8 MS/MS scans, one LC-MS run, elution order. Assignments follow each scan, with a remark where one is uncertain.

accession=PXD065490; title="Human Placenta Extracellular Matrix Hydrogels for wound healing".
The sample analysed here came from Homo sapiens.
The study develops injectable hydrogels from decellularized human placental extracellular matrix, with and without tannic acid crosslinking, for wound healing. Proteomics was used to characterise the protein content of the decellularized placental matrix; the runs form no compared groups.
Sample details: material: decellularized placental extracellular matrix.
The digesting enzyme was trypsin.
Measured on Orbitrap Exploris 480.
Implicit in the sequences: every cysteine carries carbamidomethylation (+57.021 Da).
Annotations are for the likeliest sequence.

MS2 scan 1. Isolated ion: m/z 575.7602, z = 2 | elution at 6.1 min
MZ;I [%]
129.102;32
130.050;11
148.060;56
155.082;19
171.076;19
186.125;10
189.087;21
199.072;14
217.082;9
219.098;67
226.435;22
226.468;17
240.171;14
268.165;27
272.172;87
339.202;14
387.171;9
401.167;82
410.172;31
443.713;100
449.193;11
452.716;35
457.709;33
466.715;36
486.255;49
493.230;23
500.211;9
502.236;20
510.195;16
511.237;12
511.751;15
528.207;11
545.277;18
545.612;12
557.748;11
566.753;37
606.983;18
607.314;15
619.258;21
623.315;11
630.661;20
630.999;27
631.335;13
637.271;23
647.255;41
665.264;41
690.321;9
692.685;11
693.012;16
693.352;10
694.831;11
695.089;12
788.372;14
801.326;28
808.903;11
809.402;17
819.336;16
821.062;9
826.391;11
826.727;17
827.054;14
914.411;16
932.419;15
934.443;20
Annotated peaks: 148.060 [y1], 219.098 [y2], 486.255 [y5], 623.315 [y6], 934.443 [y9], 511.237 [y10^2+], 217.082 [b2], 528.207 [b5], 665.264 [b6], 819.336 [b8], 410.172 [b8^2+], 932.419 [b9], 466.715 [b9^2+], 502.236 [b10^2+], 130.050 [y1-18], 199.072 [b2-18], 510.195 [b5-18], 647.255 [b6-18], 801.326 [b8-18], 401.167 [b8-18^2+], 914.411 [b9-18], 457.709 [b9-18^2+], 493.230 [b10-18^2+], 189.087 [a2], 500.211 [a5], 637.271 [a6], 566.753 [parent-18^2+], 155.082 [int PG], 268.165 [int PGI], 339.202 [int PGIA]
Peptide candidates: {"ESSSHHPGIAE": "secure, 99%"}
Precursor error: +0.7 ppm; Explained intensity: 54%; Taxon: Homo sapiens; Stretches of unproven order: S3-H5, P7-G8

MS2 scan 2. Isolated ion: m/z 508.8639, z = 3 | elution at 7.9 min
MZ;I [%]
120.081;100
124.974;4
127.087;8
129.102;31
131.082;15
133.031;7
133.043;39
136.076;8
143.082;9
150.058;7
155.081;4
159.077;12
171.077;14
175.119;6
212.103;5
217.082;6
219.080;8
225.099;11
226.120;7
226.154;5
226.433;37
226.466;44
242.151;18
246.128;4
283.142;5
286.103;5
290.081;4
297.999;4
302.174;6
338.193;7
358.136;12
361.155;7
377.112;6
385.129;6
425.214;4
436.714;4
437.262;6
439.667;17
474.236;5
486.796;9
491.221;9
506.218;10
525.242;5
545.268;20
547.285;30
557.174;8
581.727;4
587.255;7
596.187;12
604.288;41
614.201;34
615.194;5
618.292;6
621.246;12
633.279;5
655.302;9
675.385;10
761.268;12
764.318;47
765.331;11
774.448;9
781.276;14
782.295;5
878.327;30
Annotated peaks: 150.058 [y1], 361.155 [y3], 604.288 [y5], 764.318 [y6], 225.099 [b2], 385.129 [b3], 557.174 [b5], 614.201 [b6], 761.268 [b7], 587.255 [y5-17], 596.187 [b6-18], 120.081 [Imm-F], 133.043 [Imm-C(cam)]
Peptide candidates: {"HSCGDGFCSRPNM": "secure, 99%"}
Precursor error: -0.3 ppm; Explained intensity: 38%; Taxon: Homo sapiens; Stretches of unproven order: H1-S2, G4-D5, S9-R10, P11-N12

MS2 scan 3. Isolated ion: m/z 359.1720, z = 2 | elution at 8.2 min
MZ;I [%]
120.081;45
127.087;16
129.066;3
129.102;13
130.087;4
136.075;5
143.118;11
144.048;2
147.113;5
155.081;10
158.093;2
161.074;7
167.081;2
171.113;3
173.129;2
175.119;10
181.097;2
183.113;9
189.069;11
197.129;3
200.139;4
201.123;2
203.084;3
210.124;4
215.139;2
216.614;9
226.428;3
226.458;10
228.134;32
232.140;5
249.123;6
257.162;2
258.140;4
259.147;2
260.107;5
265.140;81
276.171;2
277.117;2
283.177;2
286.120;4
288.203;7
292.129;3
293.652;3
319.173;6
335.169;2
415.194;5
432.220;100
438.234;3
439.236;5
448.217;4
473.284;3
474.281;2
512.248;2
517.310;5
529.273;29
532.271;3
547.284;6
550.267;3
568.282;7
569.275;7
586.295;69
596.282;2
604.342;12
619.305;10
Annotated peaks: 175.119 [y1], 432.220 [y4], 216.614 [y4^2+], 529.273 [y5], 265.140 [y5^2+], 586.295 [y6], 293.652 [y6^2+], 189.069 [b2], 286.120 [b3], 158.093 [y1-17], 415.194 [y4-17], 512.248 [y5-17], 568.282 [y6-18], 161.074 [a2], 127.087 [int GP-28], 155.081 [int GP]
Peptide candidates: {"MGPGP[+15.9949]SR": "uncertain, 50%"}

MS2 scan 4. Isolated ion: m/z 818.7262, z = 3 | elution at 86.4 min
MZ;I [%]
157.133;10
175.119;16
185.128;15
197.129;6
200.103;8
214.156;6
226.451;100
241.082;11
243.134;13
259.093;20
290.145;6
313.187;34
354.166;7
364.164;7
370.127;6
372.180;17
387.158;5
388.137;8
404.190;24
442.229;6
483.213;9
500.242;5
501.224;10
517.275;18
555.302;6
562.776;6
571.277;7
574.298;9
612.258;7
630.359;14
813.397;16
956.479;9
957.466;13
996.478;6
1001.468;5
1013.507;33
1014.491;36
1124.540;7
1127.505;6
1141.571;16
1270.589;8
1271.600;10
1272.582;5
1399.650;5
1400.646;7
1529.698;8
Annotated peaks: 175.119 [y1], 290.145 [y2], 404.190 [y3], 517.275 [y4], 630.359 [y5], 956.479 [y8], 1013.507 [y9], 1141.571 [y10], 571.277 [y10^2+], 1270.589 [y11], 1399.650 [y12], 185.128 [b2], 313.187 [b3], 813.397 [b7], 387.158 [y3-17], 500.242 [y4-17], 996.478 [y9-17], 1124.540 [y10-17], 562.776 [y10-17^2+], 157.133 [a2], 200.103 [int AQ], 241.082 [int EE-18], 243.134 [int LE], 259.093 [int EE], 370.127 [int EEE-18], 388.137 [int EEE], 442.229 [int AQLE], 1271.600 [y11 M+1], 1400.646 [y12 M+1]
Peptide candidates: {"IAQLEEELEEEQGNT[-18.0106]ELINDR": "favoured, 70%", "IAQLEEELEEEQGNTE[-18.0106]LINDR": "outside chance, 20%"}
Taxon: Homo sapiens

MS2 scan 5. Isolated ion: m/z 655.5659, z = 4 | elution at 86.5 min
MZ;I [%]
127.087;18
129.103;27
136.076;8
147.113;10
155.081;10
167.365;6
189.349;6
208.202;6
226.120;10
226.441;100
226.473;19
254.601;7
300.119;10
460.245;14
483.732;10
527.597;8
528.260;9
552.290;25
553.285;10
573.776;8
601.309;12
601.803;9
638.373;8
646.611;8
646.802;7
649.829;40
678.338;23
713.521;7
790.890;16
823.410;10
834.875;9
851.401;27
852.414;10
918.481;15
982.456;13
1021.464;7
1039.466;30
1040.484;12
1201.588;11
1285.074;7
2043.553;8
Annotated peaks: 147.113 [y1], 918.481 [y9], 1201.588 [y12], 601.309 [y12^2+], 649.829 [y13^2+], 678.338 [y14^2+], 790.890 [y16^2+], 527.597 [y16^3+], 552.290 [b6], 851.401 [b9], 982.456 [b10], 1039.466 [b11], 129.103 [y1-18], 1021.464 [b11-18], 823.410 [a9], 300.119 [int P[+15.9949]GE]
Peptide candidates: {"RGPP[+15.9949]GAP[+15.9949]GEMGPQGPPGEP[+15.9949]GFRGAP[+15.9949]GK": "outside chance, 35%"}

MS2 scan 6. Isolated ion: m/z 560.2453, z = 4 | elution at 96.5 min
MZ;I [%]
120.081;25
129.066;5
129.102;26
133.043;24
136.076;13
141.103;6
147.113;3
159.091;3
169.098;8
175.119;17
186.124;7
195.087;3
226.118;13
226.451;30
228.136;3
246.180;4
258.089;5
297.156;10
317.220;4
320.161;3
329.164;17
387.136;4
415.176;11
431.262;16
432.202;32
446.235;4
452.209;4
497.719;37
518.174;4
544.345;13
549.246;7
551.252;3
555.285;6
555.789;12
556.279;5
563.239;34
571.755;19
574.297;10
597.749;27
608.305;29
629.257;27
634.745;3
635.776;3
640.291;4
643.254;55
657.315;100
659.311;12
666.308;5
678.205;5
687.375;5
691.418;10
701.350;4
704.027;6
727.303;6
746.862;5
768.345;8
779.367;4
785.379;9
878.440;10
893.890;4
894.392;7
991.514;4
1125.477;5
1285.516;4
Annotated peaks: 175.119 [y1], 432.202 [y3], 657.315 [y5], 329.164 [y5^2+], 785.379 [y6], 608.305 [b5], 497.719 [b8^2+], 1125.477 [b9], 563.239 [b9^2+], 1285.516 [b10], 643.254 [b10^2+], 727.303 [b12^2+], 415.176 [y3-17], 640.291 [y5-17], 768.345 [y6-17], 634.745 [b10-17^2+], 141.103 [int PA-28], 169.098 [int PA], 195.087 [int GH], 226.118 [int QP], 258.089 [int PC], 297.156 [int PAQ], 387.136 [int PCE], 518.174 [int PCEM], 678.205 [int PCEMC], 133.043 [Imm-C(cam)], 159.091 [Imm-W]
Peptide candidates: {"RAWGHPCEMCPAQPQPCR": "probable, 90%"}
Precursor error: +1.0 ppm; Explained intensity: 56%; Taxon: Homo sapiens; Stretches of unproven order: R1-H5, P6-E8, P11-A12, P14-Q15, P16-C17

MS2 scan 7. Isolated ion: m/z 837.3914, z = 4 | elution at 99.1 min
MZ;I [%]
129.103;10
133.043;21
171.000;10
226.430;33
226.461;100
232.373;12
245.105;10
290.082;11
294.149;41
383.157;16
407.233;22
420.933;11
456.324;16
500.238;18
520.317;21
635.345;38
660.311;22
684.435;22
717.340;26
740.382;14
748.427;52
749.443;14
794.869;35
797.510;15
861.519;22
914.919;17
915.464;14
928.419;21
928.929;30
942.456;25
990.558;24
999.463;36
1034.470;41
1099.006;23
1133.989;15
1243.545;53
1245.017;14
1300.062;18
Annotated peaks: 294.149 [y2], 407.233 [y3], 520.317 [y4], 635.345 [y5], 748.427 [y6], 861.519 [y7], 990.558 [y8], 660.311 [b6], 717.340 [b7], 942.456 [b9], 999.463 [b10], 500.238 [b10^2+], 794.869 [b16^2+], 928.419 [b19^2+], 1034.470 [b21^2+], 1099.006 [b22^2+], 1243.545 [b24^2+], 1300.062 [b25^2+], 129.103 [y1-18], 684.435 [y6-64], 797.510 [y7-64], 290.082 [int EC], 383.157 [int P[+15.9949]GPD], 133.043 [Imm-C(cam)], 928.929 [b19^2+ M+1]
Peptide candidates: {"GYRGPEGPQGPP[+15.9949]GHQGPP[+15.9949]GPDECEILDIIM[+15.9949]K": "favoured, 65%"}

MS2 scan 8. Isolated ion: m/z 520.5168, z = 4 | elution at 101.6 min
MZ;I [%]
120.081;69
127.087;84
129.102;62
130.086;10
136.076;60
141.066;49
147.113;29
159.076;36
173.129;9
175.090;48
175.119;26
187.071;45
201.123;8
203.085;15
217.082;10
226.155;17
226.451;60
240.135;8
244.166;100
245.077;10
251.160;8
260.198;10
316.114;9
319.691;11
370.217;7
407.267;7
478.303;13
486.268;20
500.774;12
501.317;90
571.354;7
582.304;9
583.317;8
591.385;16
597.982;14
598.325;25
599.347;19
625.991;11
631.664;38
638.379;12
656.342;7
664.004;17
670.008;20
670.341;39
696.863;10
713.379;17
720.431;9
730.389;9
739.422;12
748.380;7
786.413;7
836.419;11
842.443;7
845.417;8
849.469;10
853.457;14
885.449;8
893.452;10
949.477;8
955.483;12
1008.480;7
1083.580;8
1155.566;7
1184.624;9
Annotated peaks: 175.119 [y1], 501.317 [y4], 251.160 [y4^2+], 638.379 [y5], 319.691 [y5^2+], 739.422 [y6], 370.217 [y6^2+], 853.457 [y7], 500.774 [y8^2+], 582.304 [y9^2+], 597.982 [y14^3+], 631.664 [y15^3+], 670.008 [y16^3+], 187.071 [b2], 159.076 [a2], 120.081 [Imm-F], 136.076 [Imm-Y], 670.341 [y16^3+ M+1]
Peptide candidates: {"ADTVRPEFYFNTHPTKR": "secure, 99%"}
Precursor error: +2.3 ppm; Explained intensity: 38%; Taxon: Homo sapiens; Stretches of unproven order: V4-F8, P14-K16